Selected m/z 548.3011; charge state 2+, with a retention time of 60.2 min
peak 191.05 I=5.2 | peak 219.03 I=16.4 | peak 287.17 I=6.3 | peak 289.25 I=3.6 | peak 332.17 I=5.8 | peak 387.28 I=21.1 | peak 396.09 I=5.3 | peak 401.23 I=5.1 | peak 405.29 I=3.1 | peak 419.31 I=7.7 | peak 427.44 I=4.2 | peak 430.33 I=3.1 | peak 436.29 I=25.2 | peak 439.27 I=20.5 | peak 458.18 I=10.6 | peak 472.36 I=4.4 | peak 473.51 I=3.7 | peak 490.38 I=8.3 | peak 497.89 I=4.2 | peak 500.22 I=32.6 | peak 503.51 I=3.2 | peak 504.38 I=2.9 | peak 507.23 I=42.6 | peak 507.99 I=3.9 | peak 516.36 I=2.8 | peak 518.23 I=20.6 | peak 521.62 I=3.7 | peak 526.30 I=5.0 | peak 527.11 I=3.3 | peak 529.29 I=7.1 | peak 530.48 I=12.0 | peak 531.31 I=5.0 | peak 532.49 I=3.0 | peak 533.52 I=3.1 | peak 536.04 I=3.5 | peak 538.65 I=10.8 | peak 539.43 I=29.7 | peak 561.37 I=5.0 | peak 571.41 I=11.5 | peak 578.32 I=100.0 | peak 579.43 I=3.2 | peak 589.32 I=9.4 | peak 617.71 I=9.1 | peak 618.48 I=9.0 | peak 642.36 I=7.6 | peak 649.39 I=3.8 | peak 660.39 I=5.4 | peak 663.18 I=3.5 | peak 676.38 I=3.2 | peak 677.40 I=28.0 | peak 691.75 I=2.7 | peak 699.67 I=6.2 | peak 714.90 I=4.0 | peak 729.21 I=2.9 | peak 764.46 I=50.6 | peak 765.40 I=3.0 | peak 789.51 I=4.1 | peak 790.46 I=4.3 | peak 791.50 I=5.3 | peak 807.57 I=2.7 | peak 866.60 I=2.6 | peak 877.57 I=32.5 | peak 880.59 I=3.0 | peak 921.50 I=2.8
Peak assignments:
289.25	y2 +NR
436.29	y3 +F
507.23	y4 +A
578.32	y5 +A
677.40	y6 +V
764.46	y7 +S
877.57	y8 +L
439.27	y8²⁺
219.03	b2 +FA
332.17	b3 +L
518.23	b5 +SV
589.32	b6 +A
807.57	b8 +AF
921.50	b9 +N
401.23	b4-H2O
500.22	b5-H2O
571.41	b6-H2O
642.36	b7-H2O
789.51	b8-H2O
191.05	a2
490.38	a5 or y4-NH3
539.43	prec-H2O²⁺
579.43	y5 13C
765.40	y7 13C
Peptide call: FALSVAAFNR - 0.99
Mods: none | Molecular formula: C51H78N14O13 | Calculated mass: 1094.5873 Da | Precursor mass error: +0.3 ppm | Explained intensity: 69% | Bonds covered: 8 of 9 | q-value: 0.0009

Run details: Sample conditions: organism: groundwater microbial community; material: filtered groundwater biomass; setting: high-CO2 cold-water geyser groundwater; extract: SDS protein extract, in-gel tryptic digest. Proteins were digested with trypsin. Spectra from LTQ Orbitrap Elite, fragmentation method CID. Expect fragment mass errors of up to 0.5 m/z.